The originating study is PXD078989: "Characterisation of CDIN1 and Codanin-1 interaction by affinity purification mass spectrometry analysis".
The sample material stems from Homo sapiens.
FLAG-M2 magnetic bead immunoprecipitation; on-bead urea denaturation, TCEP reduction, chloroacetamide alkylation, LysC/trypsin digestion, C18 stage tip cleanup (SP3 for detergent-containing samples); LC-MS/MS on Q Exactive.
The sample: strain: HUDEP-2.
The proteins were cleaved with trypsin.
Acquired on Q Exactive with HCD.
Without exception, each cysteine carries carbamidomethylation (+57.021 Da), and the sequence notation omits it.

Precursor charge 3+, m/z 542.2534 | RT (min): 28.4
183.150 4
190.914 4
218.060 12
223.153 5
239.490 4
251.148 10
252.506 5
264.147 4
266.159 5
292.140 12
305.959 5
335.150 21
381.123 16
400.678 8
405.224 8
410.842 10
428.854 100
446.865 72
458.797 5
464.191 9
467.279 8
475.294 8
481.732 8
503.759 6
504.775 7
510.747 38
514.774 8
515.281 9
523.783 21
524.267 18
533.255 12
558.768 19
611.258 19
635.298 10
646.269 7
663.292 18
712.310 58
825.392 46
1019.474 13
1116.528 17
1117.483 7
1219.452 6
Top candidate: KCGYPGHLTFECR - high
Calculated monoisotopic mass: 1623.7286 Da; Mass error: +6.0 ppm; Matched intensity: 43%; Bond coverage: 8 of 12; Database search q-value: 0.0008; Protein match: Protein SREK1IP1 (SREK1IP1, Q8N9Q2); Position in protein: 17-29; Neutral mass: 1623.738 Da
Annotated peaks: 335.150 = y2+ +CR, 464.191 = y3+ +E, 611.258 = y4+ +F, 712.310 = y5+ +T, 825.392 = y6+ +L, 481.732 = y7++ +H, 1019.474 = y8+ +G, 1116.528 = y9+ +P, 558.768 = y9++, 663.292 = b6+, 400.678 = b7++ +H, 646.269 = b6-NH3+, 635.298 = a6+, 292.140 = internal-PGH, 381.123 = internal-CGY, 405.224 = internal-PGHL